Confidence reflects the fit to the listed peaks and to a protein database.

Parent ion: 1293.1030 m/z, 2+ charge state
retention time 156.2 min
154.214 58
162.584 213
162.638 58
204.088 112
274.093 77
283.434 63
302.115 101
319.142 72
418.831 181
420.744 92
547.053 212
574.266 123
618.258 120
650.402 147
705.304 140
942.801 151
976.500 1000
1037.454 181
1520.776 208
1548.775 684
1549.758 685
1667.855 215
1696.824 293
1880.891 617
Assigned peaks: y2 at 319.142, y6 at 618.258, y7 at 705.304, y10 at 1037.454, b6 at 574.266, b9 at 976.500, b14 at 1548.775, b17 at 1880.891, y2-17 at 302.115, a14 at 1520.776
ID: SGPFGQVFRPDNFVFGQSGAGNNW
Conf.: 0.90
Other contenders: -
Precursor error: +1.2 ppm | Bond coverage: 6 of 23 | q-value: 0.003 | Order taken from the database: S1-Q6, V7-R9, P10-V14, F15-Q17, G19-N22, N23-W24

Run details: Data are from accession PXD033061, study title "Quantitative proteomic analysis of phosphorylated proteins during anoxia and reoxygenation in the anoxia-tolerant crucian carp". The sample is from Carassius carassius. The protein sample was treated with trypsin for digestion. The spectra were recorded on Q Exactive.